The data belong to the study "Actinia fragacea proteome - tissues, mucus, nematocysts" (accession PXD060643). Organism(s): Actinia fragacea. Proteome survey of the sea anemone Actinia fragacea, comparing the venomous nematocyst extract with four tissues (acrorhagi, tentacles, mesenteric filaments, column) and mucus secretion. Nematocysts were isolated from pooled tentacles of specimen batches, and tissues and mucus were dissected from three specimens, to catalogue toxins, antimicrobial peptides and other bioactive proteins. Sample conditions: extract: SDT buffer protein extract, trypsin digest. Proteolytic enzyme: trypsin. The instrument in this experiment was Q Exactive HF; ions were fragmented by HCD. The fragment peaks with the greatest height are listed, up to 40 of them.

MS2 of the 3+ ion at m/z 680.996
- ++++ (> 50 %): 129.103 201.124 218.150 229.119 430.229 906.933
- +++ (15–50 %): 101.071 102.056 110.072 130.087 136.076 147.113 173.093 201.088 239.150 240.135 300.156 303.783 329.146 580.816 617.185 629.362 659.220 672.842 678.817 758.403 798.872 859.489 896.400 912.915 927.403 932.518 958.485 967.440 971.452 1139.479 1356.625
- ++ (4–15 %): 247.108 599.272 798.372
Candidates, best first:
- VEAEQKPN[+0.9840]GEAEEAKPDAK (confidence 0.90)
Formula: C85H137N23O35; Calculated mass: 2039.9647 Da; Intensity explained: 63%; Bonds covered: 10 of 18
Fragment matches: 101.07 imm Q, 102.06 imm E, 129.10 y1-18, 130.09 y1-17, 147.11 y1, 173.09 int(EA-28), 201.09 int(EA), 201.12 a2, 218.15 y2, 229.12 b2, 300.16 b3, 329.15 int(AEQ), 430.23 y4, 629.36 y6, 678.82 y13(2+), 758.40 y7, 906.93 y17(2+), 958.49 y9, 971.45 y18(2+), 1356.63 y13